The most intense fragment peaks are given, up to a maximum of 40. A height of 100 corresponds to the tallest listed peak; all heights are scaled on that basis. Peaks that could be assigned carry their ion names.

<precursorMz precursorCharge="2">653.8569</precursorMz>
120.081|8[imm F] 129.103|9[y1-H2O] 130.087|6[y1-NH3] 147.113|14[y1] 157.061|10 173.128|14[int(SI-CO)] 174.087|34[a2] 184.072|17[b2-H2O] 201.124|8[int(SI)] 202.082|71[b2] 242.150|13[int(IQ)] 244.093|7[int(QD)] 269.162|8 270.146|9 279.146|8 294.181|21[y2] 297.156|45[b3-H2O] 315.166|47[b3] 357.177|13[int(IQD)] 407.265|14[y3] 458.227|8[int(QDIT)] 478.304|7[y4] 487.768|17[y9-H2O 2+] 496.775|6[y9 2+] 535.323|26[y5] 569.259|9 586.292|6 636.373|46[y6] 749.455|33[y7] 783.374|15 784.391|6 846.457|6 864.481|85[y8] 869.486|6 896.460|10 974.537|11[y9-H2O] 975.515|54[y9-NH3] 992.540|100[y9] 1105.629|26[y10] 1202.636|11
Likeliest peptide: NSIQDITGALFK
How sure: secure
Modified residues: none | Monoisotopic mass: 1305.6929 Da | Backbone bonds with an ion: 10 of 11 | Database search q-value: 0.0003 | Source protein: Cytochrome P450 1A2 (Cyp1a2, P04799) | Location: 277-288 | Species: Rattus norvegicus | Neutral mass: 1305.699 Da | Order taken from the database: N1-S2

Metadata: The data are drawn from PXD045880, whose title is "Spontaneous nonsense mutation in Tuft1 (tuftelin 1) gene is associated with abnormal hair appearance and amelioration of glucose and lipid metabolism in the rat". Taxonomy: Rattus norvegicus. Recorded for this sample: strain: BXH6 recombinant inbred; material: liver; genotype: wild type. Protein cleavage by trypsin. How were the spectra acquired? On Orbitrap Exploris 480, using HCD.